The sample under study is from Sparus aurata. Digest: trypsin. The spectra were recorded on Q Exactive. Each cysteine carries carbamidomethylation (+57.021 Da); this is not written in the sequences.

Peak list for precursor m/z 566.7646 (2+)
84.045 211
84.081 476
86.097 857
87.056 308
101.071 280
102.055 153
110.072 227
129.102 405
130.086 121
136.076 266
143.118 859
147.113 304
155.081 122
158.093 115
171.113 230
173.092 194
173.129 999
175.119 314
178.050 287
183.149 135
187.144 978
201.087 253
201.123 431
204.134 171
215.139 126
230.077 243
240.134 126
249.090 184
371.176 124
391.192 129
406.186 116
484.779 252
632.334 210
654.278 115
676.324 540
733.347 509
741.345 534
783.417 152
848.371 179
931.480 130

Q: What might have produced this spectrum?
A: GLNDGPSTTDR
How sure: almost certain
Not ruled out: n/a

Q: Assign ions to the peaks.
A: 86.097 imm. L/I, 87.056 imm. N, 143.118 a2, 158.093 y1-NH3, 171.113 b2, 175.119 y1, 391.192 y3, 676.324 y6, 733.347 y7, 848.371 y8

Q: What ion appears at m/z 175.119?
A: Assignment for m/z 175.119: y1, i.e. the last residue (R), charge 1+.

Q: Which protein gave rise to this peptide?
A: Methionine--tRNA ligase, cytoplasmic (MARS1, A0A671Y775), residues 245 to 255.